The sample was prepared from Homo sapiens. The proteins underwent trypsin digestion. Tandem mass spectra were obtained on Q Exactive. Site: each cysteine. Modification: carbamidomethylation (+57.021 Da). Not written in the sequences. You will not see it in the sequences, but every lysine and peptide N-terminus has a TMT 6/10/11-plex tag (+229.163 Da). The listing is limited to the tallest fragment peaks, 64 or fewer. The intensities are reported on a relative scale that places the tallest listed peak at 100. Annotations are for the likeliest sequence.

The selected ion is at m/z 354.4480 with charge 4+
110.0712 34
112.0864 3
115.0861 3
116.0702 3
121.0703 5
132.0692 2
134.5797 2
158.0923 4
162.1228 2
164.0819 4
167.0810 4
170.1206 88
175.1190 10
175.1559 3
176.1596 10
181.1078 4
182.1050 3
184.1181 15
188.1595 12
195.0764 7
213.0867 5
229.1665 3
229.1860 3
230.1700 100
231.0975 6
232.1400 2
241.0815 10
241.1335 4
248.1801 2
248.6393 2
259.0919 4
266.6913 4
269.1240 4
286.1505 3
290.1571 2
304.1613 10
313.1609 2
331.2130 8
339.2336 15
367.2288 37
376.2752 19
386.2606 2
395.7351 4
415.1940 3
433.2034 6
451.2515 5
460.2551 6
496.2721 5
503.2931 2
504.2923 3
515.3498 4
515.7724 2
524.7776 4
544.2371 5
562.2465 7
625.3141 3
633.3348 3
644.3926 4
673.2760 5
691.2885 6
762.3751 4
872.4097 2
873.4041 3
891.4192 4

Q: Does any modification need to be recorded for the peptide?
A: No, nothing to report.

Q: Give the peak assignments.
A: immonium H (110.0712), immonium R-NH3 (112.0864), b1++ (184.1181), tag ion (230.1700), b2++ (248.6393), y2++ (266.6913), b3++ (313.1609), y3++ (331.2130), a1 (339.2336), b1 (367.2288), y1 (376.2752), y4++ (395.7351), int EER (415.1940), y5-H2O++ (451.2515), y5++ (460.2551), b2 (496.2721), y2-NH3 (515.3498), y6-H2O++ (515.7724), y6++ (524.7776), int EEER (544.2371), b3 (625.3141), y3-NH3 (644.3926)

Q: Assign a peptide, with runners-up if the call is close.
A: HEEEERK
Match confidence: 99%

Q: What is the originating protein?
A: GRB10-interacting GYF protein 2 (GIGYF2, Q6Y7W6), residues 877 to 883.

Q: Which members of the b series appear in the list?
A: b1, b2 and b3.

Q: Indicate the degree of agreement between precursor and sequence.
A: By calculation the m/z is 354.4477, which means an error of +0.8 ppm.